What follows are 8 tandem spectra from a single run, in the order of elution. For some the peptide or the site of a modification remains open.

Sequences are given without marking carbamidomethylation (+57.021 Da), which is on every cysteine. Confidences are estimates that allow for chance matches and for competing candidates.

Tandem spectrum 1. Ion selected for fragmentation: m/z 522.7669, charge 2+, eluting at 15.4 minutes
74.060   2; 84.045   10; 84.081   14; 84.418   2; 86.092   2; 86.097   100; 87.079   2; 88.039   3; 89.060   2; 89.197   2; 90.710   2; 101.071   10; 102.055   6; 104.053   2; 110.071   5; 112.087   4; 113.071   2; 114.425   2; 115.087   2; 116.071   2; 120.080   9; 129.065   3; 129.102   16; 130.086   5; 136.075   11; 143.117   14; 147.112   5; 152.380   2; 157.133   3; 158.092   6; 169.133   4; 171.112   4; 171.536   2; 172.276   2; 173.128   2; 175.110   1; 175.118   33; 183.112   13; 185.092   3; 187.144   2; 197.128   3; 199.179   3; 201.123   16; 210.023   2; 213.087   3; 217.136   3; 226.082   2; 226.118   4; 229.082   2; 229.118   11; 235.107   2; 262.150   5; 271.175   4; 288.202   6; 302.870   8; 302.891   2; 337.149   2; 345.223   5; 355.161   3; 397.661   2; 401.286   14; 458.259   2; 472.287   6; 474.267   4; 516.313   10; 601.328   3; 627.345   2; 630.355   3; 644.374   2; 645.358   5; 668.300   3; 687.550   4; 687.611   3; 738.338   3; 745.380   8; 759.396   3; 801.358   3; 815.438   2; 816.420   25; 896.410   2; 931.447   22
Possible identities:
1. LDGNQ[Deamidated]DLIR 70%
2. LDGN[Deamidated]QDLIR 30%
Localization is not certain.
Protein match: Isocitrate dehydrogenase [NADP], mitochondrial (Idh2, P54071)
Peak annotations (first sequence): imm L/I = 86.097, y1 = 175.118, y7 = 816.420, y8 = 931.447, a2 = 201.123, y3 = 401.286, b2 = 229.118, y4 = 516.313, y2 = 288.202, y1-NH3 = 158.092, y5 = 645.358, imm R-NH3 = 112.087, y2-NH3 = 271.175, y6 = 759.396, imm D = 88.039, y5-H2O = 627.345

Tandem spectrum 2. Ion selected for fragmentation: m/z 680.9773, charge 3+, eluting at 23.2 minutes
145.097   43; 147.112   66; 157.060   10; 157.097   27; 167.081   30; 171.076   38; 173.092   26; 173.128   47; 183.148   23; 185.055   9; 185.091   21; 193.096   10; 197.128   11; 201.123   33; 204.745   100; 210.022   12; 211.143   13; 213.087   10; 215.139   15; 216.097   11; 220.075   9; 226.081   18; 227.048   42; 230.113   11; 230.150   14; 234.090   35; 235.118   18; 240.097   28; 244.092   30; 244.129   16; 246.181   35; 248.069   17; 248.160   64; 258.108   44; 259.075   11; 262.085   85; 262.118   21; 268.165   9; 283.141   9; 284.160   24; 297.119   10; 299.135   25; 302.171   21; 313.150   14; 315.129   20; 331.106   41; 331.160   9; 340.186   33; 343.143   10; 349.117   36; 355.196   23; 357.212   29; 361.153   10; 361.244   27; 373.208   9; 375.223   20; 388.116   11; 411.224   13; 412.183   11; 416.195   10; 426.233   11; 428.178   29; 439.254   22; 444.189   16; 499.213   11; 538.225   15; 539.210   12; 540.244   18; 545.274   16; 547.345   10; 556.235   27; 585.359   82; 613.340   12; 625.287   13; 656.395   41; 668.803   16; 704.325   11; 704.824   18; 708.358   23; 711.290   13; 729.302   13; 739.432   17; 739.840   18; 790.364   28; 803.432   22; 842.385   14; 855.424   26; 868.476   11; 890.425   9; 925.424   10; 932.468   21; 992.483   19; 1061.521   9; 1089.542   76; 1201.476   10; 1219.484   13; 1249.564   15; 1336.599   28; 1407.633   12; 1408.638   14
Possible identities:
1. [Acetyl]-AANEAGYFNEEM[Oxidation]APIEVK 80%
2. something unlisted 20%
Peak annotations: y5 = 585.359, y1 = 147.112, int(EAG) = 258.108, y6 = 656.395, y2 = 246.181, int(PIE) = 340.186, b2-H2O = 167.081, b4 = 428.178, y3-H2O = 357.212, int(EAG-H2O) = 240.097, b6 = 556.235, a2 = 157.097, b3 = 299.135, int(PIEV) = 439.254, y7 = 803.432, b2 = 185.091, y8 = 932.468, y3 = 375.223, int(ANE) = 315.129, y7-CH4SO = 739.432, b6-H2O = 538.225, int(APIE) = 411.224, b6-NH3 = 539.210, y8-CH4SO = 868.476, b5 = 499.213, int(ANE-H2O) = 297.119, y9 = 1061.521

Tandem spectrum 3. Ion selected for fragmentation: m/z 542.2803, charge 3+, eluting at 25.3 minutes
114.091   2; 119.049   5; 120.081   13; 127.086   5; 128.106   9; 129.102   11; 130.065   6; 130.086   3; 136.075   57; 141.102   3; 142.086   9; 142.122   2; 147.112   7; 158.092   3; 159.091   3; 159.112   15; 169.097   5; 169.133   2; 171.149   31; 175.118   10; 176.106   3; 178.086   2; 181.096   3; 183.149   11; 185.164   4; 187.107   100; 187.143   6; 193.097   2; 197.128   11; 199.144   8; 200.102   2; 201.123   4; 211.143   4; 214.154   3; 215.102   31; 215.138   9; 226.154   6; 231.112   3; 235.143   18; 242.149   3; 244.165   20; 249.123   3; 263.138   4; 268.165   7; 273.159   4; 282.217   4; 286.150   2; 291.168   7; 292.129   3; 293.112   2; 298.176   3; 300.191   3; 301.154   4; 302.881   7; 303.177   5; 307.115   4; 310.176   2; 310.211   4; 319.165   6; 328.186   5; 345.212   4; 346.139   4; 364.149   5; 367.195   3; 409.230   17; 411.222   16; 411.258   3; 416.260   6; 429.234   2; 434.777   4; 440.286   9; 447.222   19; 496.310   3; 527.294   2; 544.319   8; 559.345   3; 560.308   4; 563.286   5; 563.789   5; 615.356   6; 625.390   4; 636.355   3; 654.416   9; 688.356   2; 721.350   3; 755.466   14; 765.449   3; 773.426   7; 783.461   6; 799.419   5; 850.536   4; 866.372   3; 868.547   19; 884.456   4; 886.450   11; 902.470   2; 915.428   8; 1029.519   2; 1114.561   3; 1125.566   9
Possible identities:
1. [Acetyl]-IYQIYEGTAQIQR 70%
2. something unlisted 30%
Peak annotations: imm Y = 136.075, b3 = 447.222, y1 = 175.118, a1 = 128.106, y4 = 544.319, y7 = 773.426, a2 = 291.168, y5 = 615.356, y3 = 416.260, b2 = 319.165, y2 = 303.177, y8-H2O = 884.456, b2-H2O = 301.154, b4 = 560.308, y1-NH3 = 158.092, y8 = 902.470, y4-NH3 = 527.294, y2-NH3 = 286.150

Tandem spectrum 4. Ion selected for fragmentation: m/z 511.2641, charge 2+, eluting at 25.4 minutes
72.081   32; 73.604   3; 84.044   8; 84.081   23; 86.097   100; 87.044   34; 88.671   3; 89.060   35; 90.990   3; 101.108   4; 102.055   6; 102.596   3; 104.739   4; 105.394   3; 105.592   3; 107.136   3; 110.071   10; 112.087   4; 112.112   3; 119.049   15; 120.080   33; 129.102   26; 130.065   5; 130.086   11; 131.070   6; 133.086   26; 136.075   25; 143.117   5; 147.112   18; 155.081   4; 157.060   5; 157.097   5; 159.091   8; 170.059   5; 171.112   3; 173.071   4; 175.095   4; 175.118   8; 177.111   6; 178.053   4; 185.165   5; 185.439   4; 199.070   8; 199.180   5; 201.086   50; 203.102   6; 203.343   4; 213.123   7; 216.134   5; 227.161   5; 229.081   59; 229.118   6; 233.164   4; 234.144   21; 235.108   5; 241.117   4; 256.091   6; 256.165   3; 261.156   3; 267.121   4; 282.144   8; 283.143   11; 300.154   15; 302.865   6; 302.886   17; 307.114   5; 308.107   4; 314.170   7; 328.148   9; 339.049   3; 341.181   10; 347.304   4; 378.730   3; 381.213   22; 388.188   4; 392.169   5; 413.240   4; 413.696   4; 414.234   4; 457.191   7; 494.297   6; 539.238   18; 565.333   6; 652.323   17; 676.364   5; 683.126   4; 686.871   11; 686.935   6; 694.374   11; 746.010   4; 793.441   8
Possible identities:
1. [Delta:H(2)C(2)]-SDVEAIFSK 85%
2. something unlisted 15%
Precursor mass error: +0.9 ppm; Protein match: Heterogeneous nuclear ribonucleoproteins C1/C2 (Hnrnpc, Q9Z204)
Peak annotations: imm L/I = 86.097, b2 = 229.081, a2 = 201.086, imm F = 120.080, imm V = 72.081, y1-H2O = 129.102, imm K-NH3 = 84.081, y3 = 381.213, y2 = 234.144, y1 = 147.112, a3 = 300.154, y6 = 694.374, y1-NH3 = 130.086, b3 = 328.148, y7 = 793.441, imm E-H2O = 84.044, int(EAI) = 314.170, b4 = 457.191, y5 = 565.333, imm E = 102.055, int(VE) = 229.118, y4 = 494.297, y2-H2O = 216.134, int(FS) = 235.108, y6-H2O = 676.364, int(VEAI) = 413.240, imm K = 101.108, int(IF-CO) = 233.164, int(IF) = 261.156

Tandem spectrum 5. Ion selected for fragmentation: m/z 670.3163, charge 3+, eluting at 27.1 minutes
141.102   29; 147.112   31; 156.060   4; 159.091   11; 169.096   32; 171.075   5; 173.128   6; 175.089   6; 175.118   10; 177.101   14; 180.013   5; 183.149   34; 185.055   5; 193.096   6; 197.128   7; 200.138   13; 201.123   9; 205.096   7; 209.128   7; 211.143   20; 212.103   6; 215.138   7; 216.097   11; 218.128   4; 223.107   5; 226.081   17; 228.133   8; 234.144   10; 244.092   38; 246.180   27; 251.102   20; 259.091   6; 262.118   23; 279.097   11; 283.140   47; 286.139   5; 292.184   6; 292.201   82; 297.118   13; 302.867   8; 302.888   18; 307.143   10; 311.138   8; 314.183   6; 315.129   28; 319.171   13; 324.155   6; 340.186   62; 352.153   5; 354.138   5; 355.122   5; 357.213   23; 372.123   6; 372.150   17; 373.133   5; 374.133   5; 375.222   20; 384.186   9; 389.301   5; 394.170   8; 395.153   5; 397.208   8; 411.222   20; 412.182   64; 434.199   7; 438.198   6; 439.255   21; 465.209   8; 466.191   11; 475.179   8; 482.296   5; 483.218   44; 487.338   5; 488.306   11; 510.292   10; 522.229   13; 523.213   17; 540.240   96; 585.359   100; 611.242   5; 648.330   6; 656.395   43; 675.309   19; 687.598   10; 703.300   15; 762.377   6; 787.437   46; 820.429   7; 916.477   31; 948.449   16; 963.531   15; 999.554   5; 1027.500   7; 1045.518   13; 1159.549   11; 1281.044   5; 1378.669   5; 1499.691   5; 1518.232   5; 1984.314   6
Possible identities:
1. [Delta:H(2)C(2)]-AANEAGYFNEEMAPIEVK 85%
2. something unlisted 15%
Precursor mass error: +1.1 ppm; Protein match: 3-ketoacyl-CoA thiolase, mitochondrial (Acaa2, Q8BWT1)
Peak annotations: y5 = 585.359, b6 = 540.240, b4 = 412.182, int(PIE) = 340.186, b3 = 283.140, y7 = 787.437, b5 = 483.218, y6 = 656.395, int(NE) = 244.092, int(PI-CO) = 183.149, b2 = 169.096, y1 = 147.112, y8 = 916.477, a2 = 141.102, int(ANE) = 315.129, y2 = 246.180, y3-H2O = 357.213, int(FN) = 262.118, int(PIEV) = 439.255, int(PI) = 211.143, int(APIE) = 411.222, y3 = 375.222, a7 = 675.309, int(NE-H2O) = 226.081, b6-NH3 = 523.213, int(NEAG) = 372.150, b7 = 703.300, b6-H2O = 522.229, int(ANE-H2O) = 297.118, y9 = 1045.518, b5-NH3 = 466.191, int(NE-CO) = 216.097, y4 = 488.306, a4 = 384.186, int(YF) = 311.138, b5-H2O = 465.209, b4-H2O = 394.170, y9-H2O = 1027.500, int(EE) = 259.091, b4-NH3 = 395.153, int(NEE-H2O) = 355.122, int(NEE) = 373.133

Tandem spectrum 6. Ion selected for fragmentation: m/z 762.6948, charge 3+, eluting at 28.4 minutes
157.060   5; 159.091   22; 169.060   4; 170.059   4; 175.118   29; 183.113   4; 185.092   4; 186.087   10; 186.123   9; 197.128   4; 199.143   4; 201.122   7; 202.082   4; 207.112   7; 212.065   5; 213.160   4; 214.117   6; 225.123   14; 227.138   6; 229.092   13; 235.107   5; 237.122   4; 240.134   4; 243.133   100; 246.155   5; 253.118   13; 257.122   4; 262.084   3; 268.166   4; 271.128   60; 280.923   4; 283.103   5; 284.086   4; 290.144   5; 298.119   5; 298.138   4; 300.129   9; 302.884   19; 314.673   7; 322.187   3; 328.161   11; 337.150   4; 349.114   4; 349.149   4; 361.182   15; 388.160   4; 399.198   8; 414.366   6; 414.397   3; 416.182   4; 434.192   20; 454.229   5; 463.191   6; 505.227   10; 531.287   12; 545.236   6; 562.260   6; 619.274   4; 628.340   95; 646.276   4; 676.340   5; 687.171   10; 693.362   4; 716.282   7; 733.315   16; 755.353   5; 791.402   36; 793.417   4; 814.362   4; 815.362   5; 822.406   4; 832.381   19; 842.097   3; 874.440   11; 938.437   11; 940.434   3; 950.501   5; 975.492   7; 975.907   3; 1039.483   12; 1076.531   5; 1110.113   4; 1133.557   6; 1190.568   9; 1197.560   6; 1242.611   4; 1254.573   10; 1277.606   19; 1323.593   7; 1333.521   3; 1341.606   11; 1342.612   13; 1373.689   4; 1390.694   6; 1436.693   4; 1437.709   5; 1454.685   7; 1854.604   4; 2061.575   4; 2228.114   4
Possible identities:
1. [Acetyl]-DLYANNVLSGGTTM[Oxidation]YPGIADR 75%
2. something unlisted 25%
Peak annotations: a2 = 243.133, y6 = 628.340, b2 = 271.128, y7 = 791.402, y1 = 175.118, b3 = 434.192, b7 = 832.381, y13-CH4SO = 1277.606, b6 = 733.315, y3 = 361.182, b2-H2O = 253.118, int(NN) = 229.092, y13 iso1 = 1342.612, y5 = 531.287, y9 = 1039.483, y8-CH4SO = 874.440, y13 = 1341.606, int(NNV) = 328.161, y8 = 938.437, y12 = 1254.573, b4 = 505.227, int(AN) = 186.087, int(ANN) = 300.129, int(NV-CO) = 186.123, int(ANNV) = 399.198, y14 = 1454.685, y9-CH4SO = 975.492, b6-NH3 = 716.282, int(YA-CO) = 207.112, y6^2 = 314.673, y13-H2O = 1323.593, int(LS) = 201.122, y11-CH4SO = 1133.557, y11 = 1197.560, y10-NH3^2 = 562.260, int(YANN) = 463.191, y14-CH4SO = 1390.694, int(NV) = 214.117, y2 = 290.144, int(YA) = 235.107, y10-CH4SO = 1076.531, int(PGIAD) = 454.229, b7-NH3 = 815.362, int(PGI) = 268.166, b3-H2O = 416.182, int(YAN) = 349.149, int(VL) = 213.160, int(SGG) = 202.082, int(LS-H2O) = 183.113, b5 = 619.274

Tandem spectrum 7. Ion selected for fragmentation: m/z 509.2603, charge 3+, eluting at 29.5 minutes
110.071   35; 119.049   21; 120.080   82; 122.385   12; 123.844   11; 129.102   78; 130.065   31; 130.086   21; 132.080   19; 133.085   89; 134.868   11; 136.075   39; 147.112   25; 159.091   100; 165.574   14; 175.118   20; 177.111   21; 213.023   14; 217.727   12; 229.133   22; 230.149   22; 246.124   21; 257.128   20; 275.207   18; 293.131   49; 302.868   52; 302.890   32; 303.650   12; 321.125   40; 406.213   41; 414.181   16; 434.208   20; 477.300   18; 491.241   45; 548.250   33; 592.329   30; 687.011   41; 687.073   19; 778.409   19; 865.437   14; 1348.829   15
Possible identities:
1. [Acetyl]-MFIGGLSWDTTKK 90%
Precursor mass error: -3.7 ppm; Protein match: Heterogeneous nuclear ribonucleoprotein D0 (Hnrnpd, Q60668)
Peak annotations: imm W = 159.091, imm F = 120.080, y1-H2O = 129.102, a2 = 293.131, a3 = 406.213, b2 = 321.125, b5 = 548.250, y5 = 592.329, y1 = 147.112, y4-H2O^2 = 230.149, y1-NH3 = 130.086, b3 = 434.208, y6 = 778.409, y4 = 477.300, y2 = 275.207, y7 = 865.437

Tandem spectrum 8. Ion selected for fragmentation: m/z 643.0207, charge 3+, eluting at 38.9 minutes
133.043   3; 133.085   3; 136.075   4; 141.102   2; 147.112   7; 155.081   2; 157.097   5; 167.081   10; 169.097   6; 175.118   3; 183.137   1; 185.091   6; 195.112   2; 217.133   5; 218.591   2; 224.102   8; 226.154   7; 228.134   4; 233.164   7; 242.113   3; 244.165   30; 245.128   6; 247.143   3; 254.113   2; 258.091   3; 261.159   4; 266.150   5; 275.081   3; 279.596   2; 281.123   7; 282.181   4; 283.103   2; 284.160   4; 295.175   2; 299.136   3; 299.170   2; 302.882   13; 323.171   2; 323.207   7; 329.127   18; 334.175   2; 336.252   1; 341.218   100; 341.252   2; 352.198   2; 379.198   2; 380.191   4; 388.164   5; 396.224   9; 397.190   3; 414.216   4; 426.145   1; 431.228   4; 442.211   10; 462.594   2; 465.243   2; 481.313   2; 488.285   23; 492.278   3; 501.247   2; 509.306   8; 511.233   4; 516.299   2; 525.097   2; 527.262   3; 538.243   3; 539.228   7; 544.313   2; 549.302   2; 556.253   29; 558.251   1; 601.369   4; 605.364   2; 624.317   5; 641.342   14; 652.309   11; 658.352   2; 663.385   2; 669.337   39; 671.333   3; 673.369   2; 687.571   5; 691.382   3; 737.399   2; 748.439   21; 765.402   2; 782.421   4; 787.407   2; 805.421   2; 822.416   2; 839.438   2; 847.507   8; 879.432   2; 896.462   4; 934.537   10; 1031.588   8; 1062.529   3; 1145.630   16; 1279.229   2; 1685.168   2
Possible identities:
1. CPALNLLGGPSVFIFPPK 75%
2. something unlisted 25%
Peak annotations: y3 = 341.218, b6 = 669.337, y2 = 244.165, b5 = 556.253, y4 = 488.285, y6 = 748.439, b3 = 329.127, y11 = 1145.630, a6 = 641.342, b6-NH3 = 652.309, b4 = 442.211, int(PS-H2O) = 167.081, y8 = 934.537, int(PALN) = 396.224, y9 = 1031.588, int(PALNL) = 509.306, int(GPS-H2O) = 224.102, y7 = 847.507, b5-NH3 = 539.228, y2-H2O = 226.154, y1 = 147.112, y3-H2O = 323.207, int(FI-CO) = 233.164, int(PS) = 185.091, int(FP) = 245.128, int(PA) = 169.097, int(FP-CO) = 217.133, int(PS-CO) = 157.097, int(PSV-H2O) = 266.150, b7 = 782.421, b9 = 896.462, int(LN) = 228.134, int(PAL) = 282.181, int(FI) = 261.159, y5 = 601.369, int(PSVF) = 431.228, a4 = 414.216, int(PSV) = 284.160, a1 = 133.043, int(GGPS) = 299.136, int(PSVFIF) = 691.382, int(VF) = 247.143, b11-H2O = 1062.529, int(GPS) = 242.113, b5-H2O = 538.243, b2 = 258.091, int(PA-CO) = 141.102, int(GP) = 155.081, b8 = 839.438, y9^2 = 516.299, int(PSVFI) = 544.313, b9-NH3 = 879.432, int(SVF) = 334.175, b8-NH3 = 822.416, int(ALN) = 299.170, int(PP) = 195.112

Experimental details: The sample originates from Mus musculus. Peptides were produced with trypsin as the protease. Fragmentation by HCD; spectra measured on Q Exactive.